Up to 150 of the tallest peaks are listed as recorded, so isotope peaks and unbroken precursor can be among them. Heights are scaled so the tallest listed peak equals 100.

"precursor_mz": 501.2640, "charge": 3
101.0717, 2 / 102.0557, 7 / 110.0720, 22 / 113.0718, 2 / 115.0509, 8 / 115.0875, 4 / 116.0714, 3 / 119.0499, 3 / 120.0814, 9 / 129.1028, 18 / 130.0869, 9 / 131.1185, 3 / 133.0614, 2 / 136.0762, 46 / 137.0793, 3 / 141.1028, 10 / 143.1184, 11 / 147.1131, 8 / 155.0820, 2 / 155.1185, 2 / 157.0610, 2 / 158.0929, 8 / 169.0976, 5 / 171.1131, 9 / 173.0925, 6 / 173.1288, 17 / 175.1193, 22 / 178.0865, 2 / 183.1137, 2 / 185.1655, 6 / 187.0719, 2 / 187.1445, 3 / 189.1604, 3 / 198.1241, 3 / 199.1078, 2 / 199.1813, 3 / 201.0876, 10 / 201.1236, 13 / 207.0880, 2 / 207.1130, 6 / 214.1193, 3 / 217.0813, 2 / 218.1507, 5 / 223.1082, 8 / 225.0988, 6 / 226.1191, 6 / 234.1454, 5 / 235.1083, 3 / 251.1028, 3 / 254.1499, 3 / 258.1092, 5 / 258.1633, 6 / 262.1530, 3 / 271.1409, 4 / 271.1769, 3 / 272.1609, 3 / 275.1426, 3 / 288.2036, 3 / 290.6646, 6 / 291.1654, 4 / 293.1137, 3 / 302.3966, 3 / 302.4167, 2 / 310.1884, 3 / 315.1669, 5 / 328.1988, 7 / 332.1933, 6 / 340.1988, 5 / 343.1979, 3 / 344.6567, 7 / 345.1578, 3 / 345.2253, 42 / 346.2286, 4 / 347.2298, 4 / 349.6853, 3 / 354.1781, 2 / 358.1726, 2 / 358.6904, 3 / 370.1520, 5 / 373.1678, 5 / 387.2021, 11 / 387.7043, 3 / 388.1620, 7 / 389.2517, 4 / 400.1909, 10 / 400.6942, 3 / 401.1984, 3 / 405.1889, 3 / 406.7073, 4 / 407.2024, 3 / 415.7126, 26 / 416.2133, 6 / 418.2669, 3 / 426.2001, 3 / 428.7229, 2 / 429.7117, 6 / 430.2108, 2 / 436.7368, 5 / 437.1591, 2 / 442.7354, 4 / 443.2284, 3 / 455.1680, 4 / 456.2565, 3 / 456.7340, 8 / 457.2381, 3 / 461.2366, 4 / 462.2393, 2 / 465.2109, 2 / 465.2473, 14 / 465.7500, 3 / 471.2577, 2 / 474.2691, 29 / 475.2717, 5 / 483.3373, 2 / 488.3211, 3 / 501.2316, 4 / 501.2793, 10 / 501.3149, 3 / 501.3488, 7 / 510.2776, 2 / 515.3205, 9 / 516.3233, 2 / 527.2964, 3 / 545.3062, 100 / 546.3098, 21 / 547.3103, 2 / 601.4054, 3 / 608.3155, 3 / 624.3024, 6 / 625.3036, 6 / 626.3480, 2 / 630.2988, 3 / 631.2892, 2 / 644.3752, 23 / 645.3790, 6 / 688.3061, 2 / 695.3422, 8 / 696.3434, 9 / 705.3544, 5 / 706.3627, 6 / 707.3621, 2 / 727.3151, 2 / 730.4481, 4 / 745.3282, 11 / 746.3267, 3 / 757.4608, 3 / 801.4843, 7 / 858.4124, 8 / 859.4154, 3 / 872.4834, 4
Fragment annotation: 175.1193 y1+ | 288.2036 y2+ | 345.2253 y3+ | 474.2691 y4+ | 545.3062 y5+ | 644.3752 y6+ | 757.4608 y7+ | 872.4834 y8+ | 626.3480 y10++ | 251.1028 b2+ | 388.1620 b3+ | 630.2988 b4+ | 745.3282 b5+ | 373.1678 b5++ | 858.4124 b6+ | 429.7117 b6++ | 158.0929 y1-NH3+ | 271.1769 y2-NH3+ | 328.1988 y3-NH3+ | 456.2565 y4-H2O+ | 527.2964 y5-H2O+ | 370.1520 b3-H2O+ | 727.3151 b5-H2O+ | 223.1082 a2+ | 143.1184 internal VA-CO | 171.1131 internal VA | 173.0925 internal AE-CO | 187.0719 internal EG | 201.0876 internal AE | 207.0880 internal SH-H2O | 225.0988 internal SH | 258.1092 internal AEG | 358.1726 internal K[+114.0429]D | 471.2577 internal K[+114.0429]DI | 608.3155 internal HK[+114.0429]DI | 102.0557 immonium E | 110.0720 immonium H | 136.0762 immonium Y | 137.0793 immonium Y iso1 | 346.2286 y3+ iso1 | 430.2108 b6++ iso1 | 475.2717 y4+ iso1 | 546.3098 y5+ iso1 | 547.3103 y5+ iso2 | 645.3790 y6+ iso1 | 746.3267 b5+ iso1 | 859.4154 b6+ iso1
What it could be:
  YSHK[+114.0429]DIVAEGLR - very strong
Modified residues: a diglycine remnant of ubiquitin on K4
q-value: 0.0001
Taxon: Homo sapiens
Residues the ladder does not order: Y1-S2

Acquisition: The sample analysed here came from Homo sapiens. Conditions of this sample: strain: U2OS; material: cells; treatment: MG132 (proteasome inhibitor); dose: 10 µM; time: 4 h; medium: DMEM with 10% fetal bovine serum; extract: diGly (K-ε-GG) antibody enrichment; fraction: pool P2. The digesting enzyme was trypsin. Instrument used: Q Exactive. Fragmentation used: HCD.